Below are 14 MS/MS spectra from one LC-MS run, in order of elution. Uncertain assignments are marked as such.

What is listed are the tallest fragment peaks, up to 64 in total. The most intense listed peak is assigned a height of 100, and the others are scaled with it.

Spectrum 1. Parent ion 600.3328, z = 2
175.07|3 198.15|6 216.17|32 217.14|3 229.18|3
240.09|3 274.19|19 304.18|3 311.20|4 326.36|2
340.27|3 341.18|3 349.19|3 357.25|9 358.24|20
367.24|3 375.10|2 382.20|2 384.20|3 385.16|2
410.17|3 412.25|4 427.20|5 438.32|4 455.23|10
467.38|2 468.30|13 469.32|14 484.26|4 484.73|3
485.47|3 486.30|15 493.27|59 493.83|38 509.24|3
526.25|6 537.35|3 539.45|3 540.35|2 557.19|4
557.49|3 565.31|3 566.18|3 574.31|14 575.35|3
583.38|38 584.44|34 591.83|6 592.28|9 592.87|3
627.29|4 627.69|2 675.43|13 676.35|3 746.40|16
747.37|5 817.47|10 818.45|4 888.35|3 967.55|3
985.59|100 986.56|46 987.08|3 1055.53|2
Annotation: none
Candidate sequences: no peptide assigned

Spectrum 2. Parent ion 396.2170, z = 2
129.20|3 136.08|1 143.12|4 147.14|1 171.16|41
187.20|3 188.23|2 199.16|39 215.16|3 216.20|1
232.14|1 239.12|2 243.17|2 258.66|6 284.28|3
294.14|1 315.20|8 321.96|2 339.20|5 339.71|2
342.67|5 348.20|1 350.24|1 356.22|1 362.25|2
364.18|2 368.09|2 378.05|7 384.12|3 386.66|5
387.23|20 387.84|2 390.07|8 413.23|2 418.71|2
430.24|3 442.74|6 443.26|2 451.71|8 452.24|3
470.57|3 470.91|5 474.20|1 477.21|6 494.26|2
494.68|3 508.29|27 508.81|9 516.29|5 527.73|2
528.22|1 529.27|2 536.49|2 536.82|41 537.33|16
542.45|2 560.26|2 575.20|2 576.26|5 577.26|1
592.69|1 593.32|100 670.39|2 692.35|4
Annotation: 171.16 a2; 199.16 b2; 315.20 y3; 362.25 b3; 387.23 precursor-H2O^2; 430.24 y4; 477.21 b4; 576.26 y5-NH3; 577.26 y5-NH3 isotope; 593.32 y5; 692.35 y6
Candidate sequences: {"VVYDPAK": "80%", "something else": "20%"}

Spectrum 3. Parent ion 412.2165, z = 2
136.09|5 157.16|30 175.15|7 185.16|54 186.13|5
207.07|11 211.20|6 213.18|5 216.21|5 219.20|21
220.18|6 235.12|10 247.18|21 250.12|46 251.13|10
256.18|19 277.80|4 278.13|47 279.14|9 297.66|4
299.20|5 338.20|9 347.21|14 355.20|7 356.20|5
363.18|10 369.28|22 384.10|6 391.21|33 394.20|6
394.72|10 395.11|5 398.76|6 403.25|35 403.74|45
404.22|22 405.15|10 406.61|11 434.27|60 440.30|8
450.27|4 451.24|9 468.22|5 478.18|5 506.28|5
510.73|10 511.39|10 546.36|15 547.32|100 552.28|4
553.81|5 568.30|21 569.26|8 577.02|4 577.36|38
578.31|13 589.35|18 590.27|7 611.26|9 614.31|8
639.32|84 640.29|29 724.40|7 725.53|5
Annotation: 136.09 immonium Y; 157.16 a2 or y1-H2O; 175.15 y1; 185.16 b2; 256.18 b3; 403.25 precursor-H2O^2; 568.30 y4; 569.26 y4 isotope; 639.32 y5; 640.29 y5 isotope
Candidate sequences: {"ALAYTER": "35%", "something else": "65%"}

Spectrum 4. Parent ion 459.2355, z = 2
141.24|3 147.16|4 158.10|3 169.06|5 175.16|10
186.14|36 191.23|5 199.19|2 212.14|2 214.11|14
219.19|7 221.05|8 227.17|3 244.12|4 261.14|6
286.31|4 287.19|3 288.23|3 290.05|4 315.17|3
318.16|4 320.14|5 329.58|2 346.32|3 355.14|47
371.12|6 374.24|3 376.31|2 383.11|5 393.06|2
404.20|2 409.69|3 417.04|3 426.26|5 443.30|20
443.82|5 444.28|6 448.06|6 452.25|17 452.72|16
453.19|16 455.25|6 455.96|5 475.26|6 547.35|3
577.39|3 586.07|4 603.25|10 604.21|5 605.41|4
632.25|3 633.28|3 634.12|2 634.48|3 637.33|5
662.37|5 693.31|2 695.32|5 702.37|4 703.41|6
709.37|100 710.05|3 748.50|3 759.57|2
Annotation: none
Candidate sequences: unidentified

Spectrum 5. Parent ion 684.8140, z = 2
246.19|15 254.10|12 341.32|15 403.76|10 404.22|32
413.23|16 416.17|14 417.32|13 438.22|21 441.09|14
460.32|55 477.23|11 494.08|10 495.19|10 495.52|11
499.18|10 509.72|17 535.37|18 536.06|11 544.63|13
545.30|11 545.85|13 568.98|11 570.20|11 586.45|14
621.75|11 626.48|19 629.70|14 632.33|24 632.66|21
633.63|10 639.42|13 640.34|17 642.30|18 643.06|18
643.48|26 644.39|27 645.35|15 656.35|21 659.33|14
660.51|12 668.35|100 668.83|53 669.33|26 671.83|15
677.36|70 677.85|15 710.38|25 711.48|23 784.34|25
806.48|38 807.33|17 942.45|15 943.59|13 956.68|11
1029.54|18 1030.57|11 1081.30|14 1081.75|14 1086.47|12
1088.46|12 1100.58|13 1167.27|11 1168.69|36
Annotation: none
Candidate sequences: none found

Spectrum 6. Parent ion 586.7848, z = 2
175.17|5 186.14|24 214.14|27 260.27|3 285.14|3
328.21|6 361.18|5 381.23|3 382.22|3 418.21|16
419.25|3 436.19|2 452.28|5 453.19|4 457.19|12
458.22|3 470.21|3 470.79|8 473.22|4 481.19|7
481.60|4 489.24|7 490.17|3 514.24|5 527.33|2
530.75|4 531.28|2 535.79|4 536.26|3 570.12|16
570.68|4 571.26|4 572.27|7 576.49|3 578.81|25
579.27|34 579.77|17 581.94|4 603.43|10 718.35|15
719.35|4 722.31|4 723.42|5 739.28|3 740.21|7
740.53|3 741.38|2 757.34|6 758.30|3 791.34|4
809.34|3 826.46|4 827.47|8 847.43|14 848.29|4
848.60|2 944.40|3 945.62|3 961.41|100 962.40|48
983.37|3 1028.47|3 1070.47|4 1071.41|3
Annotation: none
Candidate sequences: unknown

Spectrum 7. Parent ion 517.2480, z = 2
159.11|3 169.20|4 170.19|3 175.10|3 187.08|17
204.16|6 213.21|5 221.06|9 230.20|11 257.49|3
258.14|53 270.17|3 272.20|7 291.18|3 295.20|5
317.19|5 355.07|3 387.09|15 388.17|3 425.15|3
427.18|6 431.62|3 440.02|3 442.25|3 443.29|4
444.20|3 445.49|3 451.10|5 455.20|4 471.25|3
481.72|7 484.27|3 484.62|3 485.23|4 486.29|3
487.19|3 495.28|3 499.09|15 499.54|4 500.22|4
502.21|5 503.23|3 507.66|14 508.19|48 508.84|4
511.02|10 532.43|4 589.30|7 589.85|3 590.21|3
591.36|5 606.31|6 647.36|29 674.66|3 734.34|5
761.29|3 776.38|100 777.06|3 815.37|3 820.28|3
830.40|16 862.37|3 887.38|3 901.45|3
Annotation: 159.11 immonium W; 187.08 y2-NH3; 204.16 y2; 230.20 a2; 258.14 b2; 317.19 y3; 387.09 b3; 388.17 b3 isotope; 484.27 b4-H2O; 502.21 b4; 508.19 precursor-H2O^2; 589.30 b5; 647.36 y6; 776.38 y7; 830.40 b7; 887.38 b8
Candidate sequences: {"AWEDSQLGK": "99%"}
Mass error: -6.0 ppm
Bonds covered: 7 of 8
Order not shown by the fragments: A1-W2

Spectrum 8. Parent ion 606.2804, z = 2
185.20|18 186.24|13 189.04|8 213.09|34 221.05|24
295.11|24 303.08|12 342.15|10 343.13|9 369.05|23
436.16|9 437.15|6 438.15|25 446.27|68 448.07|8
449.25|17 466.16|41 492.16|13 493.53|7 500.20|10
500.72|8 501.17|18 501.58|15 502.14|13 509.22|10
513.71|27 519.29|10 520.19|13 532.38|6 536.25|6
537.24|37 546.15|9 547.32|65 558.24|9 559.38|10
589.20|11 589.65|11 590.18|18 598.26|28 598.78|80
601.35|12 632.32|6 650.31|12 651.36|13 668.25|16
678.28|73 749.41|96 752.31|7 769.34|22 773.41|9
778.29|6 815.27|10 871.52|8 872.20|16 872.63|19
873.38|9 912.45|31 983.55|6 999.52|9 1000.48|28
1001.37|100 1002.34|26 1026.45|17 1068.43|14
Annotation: none
Candidate sequences: unassigned

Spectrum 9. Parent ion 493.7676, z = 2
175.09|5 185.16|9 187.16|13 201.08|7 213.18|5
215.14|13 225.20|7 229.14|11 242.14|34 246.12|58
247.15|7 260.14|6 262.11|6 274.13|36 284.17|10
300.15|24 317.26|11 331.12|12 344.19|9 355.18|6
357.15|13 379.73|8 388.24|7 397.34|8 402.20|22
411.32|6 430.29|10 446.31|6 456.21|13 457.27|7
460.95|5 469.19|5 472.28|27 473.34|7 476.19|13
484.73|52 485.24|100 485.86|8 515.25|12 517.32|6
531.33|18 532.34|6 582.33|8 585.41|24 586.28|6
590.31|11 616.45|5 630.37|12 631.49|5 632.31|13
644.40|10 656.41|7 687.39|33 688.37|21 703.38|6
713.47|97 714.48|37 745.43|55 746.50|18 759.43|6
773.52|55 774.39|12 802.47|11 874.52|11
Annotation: 246.12 a2; 262.11 y2; 274.13 b2; 331.12 b3; 357.15 y7^2 or y3-H2O; 402.20 b4; 472.28 y4; 473.34 y4 isotope; 485.24 precursor-H2O^2; 515.25 b5; 585.41 y5; 586.28 y5 isotope; 656.41 y6; 713.47 y7; 714.48 y7 isotope
Candidate sequences: {"C(+57.02)LGALPIDK": "65%", "something else": "35%"}

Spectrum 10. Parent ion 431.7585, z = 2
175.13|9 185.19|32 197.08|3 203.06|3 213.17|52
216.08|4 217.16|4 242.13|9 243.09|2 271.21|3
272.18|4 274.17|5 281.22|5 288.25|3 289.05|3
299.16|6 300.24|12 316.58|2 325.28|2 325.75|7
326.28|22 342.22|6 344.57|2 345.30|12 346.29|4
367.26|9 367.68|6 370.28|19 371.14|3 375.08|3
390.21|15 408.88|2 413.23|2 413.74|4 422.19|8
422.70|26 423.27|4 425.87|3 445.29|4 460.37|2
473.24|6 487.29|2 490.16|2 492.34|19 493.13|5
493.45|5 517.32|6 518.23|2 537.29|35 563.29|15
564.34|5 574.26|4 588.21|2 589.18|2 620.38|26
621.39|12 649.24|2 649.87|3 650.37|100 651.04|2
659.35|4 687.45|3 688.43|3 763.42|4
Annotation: 175.13 y1; 185.19 a2; 213.17 b2; 271.21 y2-H2O; 272.18 y2-NH3; 326.28 b3; 390.21 y3; 422.70 precursor-H2O^2; 445.29 a4; 473.24 b4; 537.29 y4; 650.37 y5; 688.43 b6; 763.42 y6
Candidate sequences: {"VLLFTNR": "85%", "something else": "15%"}
Mass error: -5.5 ppm
Bonds covered: 5 of 6
Order not shown by the fragments: T5-N6

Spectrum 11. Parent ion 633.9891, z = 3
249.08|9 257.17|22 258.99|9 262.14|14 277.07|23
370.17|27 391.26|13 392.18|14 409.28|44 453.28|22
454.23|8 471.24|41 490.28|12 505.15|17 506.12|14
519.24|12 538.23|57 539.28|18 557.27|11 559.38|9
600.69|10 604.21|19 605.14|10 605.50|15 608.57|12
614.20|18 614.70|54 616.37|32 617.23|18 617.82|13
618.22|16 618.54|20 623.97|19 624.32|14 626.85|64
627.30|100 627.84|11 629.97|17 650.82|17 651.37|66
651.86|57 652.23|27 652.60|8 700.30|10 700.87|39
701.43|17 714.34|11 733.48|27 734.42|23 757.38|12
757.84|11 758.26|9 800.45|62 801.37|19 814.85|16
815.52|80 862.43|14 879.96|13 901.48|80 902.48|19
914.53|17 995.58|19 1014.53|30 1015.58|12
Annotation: none
Candidate sequences: no reliable match

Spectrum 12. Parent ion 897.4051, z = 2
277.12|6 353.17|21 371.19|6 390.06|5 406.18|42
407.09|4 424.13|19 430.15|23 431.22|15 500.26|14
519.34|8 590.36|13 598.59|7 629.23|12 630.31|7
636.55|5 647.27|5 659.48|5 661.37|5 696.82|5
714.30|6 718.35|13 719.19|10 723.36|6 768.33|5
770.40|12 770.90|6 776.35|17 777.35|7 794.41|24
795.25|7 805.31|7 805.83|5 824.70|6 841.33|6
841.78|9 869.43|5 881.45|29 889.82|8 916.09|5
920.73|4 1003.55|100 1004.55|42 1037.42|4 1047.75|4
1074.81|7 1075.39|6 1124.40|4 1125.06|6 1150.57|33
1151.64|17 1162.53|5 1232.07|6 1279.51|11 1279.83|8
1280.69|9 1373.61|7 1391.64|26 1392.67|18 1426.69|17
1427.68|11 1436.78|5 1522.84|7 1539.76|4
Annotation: none
Candidate sequences: no reliable match

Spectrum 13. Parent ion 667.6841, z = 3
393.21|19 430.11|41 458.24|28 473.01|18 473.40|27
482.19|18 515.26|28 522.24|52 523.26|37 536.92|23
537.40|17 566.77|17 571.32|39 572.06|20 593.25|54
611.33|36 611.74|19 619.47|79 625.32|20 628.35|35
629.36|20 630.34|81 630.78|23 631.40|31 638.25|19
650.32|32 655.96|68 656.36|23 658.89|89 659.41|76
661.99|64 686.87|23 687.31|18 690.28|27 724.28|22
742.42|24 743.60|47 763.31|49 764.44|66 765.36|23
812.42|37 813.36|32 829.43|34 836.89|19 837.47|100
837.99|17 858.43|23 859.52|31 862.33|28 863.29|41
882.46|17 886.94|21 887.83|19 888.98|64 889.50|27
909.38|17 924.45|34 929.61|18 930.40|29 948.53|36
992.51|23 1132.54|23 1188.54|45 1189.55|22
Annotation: 482.19 b6-H2O; 515.26 y5; 536.92 b11^2; 566.77 y11^2; 625.32 y18^3; 630.34 y6 or y12^2; 661.99 precursor-H2O^3; 687.31 y13^2; 724.28 b8-H2O; 742.42 b8; 743.60 y7; 836.89 y16^2; 858.43 y8; 886.94 y17^2; 929.61 y9
Candidate sequences: {"AGTVGNEIKSDADLDAAILK": "99%"}
Mass error: -6.1 ppm
Bonds covered: 10 of 19
Order not shown by the fragments: A1-G2, G5-E7, S10-D11, L14-D15, A16-K20

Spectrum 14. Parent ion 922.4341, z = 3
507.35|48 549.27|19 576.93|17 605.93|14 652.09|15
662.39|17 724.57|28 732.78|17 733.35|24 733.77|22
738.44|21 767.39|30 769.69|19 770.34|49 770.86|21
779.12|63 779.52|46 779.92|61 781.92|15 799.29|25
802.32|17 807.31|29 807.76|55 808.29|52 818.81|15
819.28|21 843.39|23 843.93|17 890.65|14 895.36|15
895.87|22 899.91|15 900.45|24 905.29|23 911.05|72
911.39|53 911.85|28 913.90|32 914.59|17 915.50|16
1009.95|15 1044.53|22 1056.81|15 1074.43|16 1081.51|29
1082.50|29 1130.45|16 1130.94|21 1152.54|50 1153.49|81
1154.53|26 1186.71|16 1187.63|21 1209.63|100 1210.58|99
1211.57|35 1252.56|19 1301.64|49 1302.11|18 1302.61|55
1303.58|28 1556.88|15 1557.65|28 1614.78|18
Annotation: none
Candidate sequences: no peptide assigned

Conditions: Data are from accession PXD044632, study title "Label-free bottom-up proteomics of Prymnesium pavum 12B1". Derived from Prymnesium parvum. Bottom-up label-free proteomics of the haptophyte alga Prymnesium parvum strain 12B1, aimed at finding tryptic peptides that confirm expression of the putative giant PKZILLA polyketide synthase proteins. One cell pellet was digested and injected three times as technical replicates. Recorded for this sample: strain: 12B1; material: lyophilized cell pellet; extract: tryptic peptides (urea/SDS lysate). Proteolysis: trypsin. Spectra were acquired by CID fragmentation; the instrument was Orbitrap Fusion. Fragment tolerance: 0.5 m/z.